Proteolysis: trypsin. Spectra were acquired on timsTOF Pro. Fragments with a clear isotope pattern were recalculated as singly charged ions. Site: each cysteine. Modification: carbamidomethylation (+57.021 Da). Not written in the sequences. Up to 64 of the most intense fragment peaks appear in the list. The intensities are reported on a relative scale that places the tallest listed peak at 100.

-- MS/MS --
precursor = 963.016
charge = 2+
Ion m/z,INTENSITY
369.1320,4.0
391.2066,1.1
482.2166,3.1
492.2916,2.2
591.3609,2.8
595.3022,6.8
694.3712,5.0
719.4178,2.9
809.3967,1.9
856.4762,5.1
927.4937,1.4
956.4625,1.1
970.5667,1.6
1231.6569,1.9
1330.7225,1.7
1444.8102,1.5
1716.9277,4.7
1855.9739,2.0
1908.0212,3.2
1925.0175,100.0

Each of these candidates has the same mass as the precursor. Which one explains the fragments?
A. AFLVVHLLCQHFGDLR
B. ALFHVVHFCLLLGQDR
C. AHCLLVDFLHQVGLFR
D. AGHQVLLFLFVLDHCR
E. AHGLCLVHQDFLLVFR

Option: C; peptide: AHCLLVDFLHQVGLFR.

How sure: 0.99
Peak identities:
| m/z | ion |
|---|---|
| 1925.0175 | precursor |
| 595.3022 | b(5) |
| 856.4762 | y(7) |
| 694.3712 | b(6) |
| 1716.9277 | y(14) |
| 369.1320 | b(3) |
| 482.2166 | b(4) |
| 719.4178 | y(6) |
| 591.3609 | y(5) |
| 492.2916 | y(4) |
| 809.3967 | b(7) |
| 1231.6569 | y(10) |
| 1330.7225 | y(11) |
| 927.4937 | y(15)^2 |
| 956.4625 | b(8) |